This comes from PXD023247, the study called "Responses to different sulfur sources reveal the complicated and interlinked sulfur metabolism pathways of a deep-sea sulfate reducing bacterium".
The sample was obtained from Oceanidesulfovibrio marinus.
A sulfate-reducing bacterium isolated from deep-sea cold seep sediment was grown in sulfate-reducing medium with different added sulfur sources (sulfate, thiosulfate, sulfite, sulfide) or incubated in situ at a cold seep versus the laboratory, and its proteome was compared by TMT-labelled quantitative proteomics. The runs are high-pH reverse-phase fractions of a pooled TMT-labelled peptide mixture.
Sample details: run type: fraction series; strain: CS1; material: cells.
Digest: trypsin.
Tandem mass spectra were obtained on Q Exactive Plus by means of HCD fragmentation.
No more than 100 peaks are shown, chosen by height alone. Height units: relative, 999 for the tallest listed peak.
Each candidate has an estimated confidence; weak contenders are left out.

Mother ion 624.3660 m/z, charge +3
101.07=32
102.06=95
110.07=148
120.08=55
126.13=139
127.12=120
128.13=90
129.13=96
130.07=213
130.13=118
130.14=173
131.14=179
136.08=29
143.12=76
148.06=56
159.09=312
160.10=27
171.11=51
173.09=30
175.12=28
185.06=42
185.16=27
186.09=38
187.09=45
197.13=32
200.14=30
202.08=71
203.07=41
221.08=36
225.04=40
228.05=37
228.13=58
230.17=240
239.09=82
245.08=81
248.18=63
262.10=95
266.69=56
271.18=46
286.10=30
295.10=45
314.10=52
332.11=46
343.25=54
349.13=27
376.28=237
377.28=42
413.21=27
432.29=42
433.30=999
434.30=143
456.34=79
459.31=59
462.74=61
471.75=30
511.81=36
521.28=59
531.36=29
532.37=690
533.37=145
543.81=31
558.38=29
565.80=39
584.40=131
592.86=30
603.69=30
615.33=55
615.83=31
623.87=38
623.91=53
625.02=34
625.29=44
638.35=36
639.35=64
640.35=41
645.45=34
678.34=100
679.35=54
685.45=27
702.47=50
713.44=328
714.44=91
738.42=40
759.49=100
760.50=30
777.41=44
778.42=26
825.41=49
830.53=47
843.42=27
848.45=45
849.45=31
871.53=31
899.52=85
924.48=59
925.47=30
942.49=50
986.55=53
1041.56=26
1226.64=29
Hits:
- LGGNSLAETVVAGGIVGK[TMT6plex] (prob. 99%)
Modifications: a TMT 6/10/11-plex tag on K18
Mass error: +1.9 ppm
Bonds covered: 11 of 17
From protein: succinate dehydrogenase (DQK91_19490, A0A6P1ZEP4)
Protein's organism: Oceanidesulfovibrio marinus
Precursor neutral mass: 1870.076 Da
Order not shown by the fragments: L1-G2, N4-T9
Peak labels: 376.28 [y1] | 433.30 [y2] | 532.37 [y3] | 266.69 [y3^2] | 645.45 [y4] | 702.47 [y5] | 759.49 [y6] | 830.53 [y7] | 171.11 [b2] | 228.13 [b3] | 843.42 [b9] | 942.49 [b10] | 1041.56 [b11] | 1226.64 [b14] | 685.45 [y5-NH3] | 825.41 [b9-H2O] | 924.48 [b10-H2O] | 143.12 [a2] | 200.14 [a3] | 186.09 [int AGG] | 202.08 [int NS] | 102.06 [immonium E] | 230.17 [intact tag] | 126.13 [tag reporter] | 127.12 [tag reporter] | 128.13 [tag reporter] | 129.13 [tag reporter] | 130.13 [tag reporter] | 130.14 [tag reporter] | 131.14 [tag reporter] | 377.28 [y1+i] | 434.30 [y2+i] | 533.37 [y3+i] | 760.50 [y6+i] | 925.47 [b10-H2O+i]